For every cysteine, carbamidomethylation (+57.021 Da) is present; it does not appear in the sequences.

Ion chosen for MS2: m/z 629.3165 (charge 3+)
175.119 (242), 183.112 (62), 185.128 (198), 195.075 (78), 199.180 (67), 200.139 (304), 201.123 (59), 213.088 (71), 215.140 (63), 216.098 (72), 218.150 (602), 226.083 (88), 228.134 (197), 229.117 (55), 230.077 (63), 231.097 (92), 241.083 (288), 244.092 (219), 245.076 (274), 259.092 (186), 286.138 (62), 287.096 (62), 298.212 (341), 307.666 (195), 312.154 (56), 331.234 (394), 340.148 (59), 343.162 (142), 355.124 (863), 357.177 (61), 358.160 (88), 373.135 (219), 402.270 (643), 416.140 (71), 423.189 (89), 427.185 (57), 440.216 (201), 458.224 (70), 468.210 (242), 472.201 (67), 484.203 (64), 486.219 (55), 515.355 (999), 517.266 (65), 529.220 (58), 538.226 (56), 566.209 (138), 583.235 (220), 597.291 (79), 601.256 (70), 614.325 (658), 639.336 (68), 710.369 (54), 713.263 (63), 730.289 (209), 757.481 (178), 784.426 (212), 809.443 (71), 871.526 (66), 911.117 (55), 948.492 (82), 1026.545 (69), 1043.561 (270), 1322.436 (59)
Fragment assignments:
- 185.128: int(LA)
- 200.139: y2-H2O
- 201.123: y2-NH3
- 216.098: int(EN-CO)
- 218.150: y2
- 226.083: int(EN-H2O)
- 228.134: int(NL)
- 229.117: int(LD)
- 230.077: int(DN)
- 231.097: a2
- 241.083: b2-H2O
- 244.092: int(EN)
- 245.076: int(DE)
- 259.092: b2
- 286.138: int(LGD)
- 287.096: int(GDN)
- 298.212: int(ILA)
- 331.234: y3
- 340.148: int(LDE-H2O)
- 343.162: int(NLD)
- 355.124: b3-H2O
- 357.177: int(ENL)
- 358.160: int(LDE)
- 373.135: b3
- 402.270: y4
- 416.140: int(GDNE)
- 458.224: a4
- 468.210: b4-H2O
- 472.201: int(ENLD)
- 486.219: b4
- 515.355: y5
- 583.235: b5-H2O
- 713.263: b6-NH3
- 730.289: b6
- 757.481: y7
- 871.526: y8
- 1026.545: y10-NH3
Sequences that fit:
1. EENLDELGDNEILALAK - 99%
PTMs: none | Organism: Pseudomonas aeruginosa | Measured neutral mass: 1884.928 Da

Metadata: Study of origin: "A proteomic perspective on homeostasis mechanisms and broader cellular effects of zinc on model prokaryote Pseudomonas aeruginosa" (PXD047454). The sample was taken from Pseudomonas aeruginosa PAO1. The sample: material: cells; medium: M9 minimal medium; time: 16 h (mid-log phase). The proteins had been digested by trypsin. MS used: Q Exactive.